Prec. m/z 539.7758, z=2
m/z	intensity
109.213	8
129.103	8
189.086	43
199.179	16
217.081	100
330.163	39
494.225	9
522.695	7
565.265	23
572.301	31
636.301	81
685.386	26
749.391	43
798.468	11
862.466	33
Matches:
  SELIAAM(ox)AEK, probability 0.99
PTMs: oxidation on M7
Theoretical neutral mass: 1077.5376 Da
Explained intensity: 94%
Bond coverage: 5 of 9
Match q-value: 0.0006
Source protein: HU family DNA-binding protein (CPZ25_009200, A0A4P9C9X5)
Protein positions: 4-13
Taxon: Eubacterium maltosivorans
Neutral mass: 1077.537 Da
Residues whose order the peaks leave open: S1-E2, M7-K10
Explained peaks:
129.103: y1-H2O
189.086: a2
217.081: b2
330.163: b3
494.225: y4
565.265: y5
572.301: y6-CH4SO
636.301: y6
685.386: y7-CH4SO
749.391: y7
798.468: y8-CH4SO
862.466: y8

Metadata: Species of origin: Eubacterium maltosivorans. Sample conditions: material: cells; medium: basal medium with 2.5 g/L peptone and 2.5 g/L yeast extract; treatment: carnitine; dose: 20 mM; time: late exponential phase. The digestion used trypsin. Fragment spectra were generated by HCD and measured on Orbitrap Exploris 480.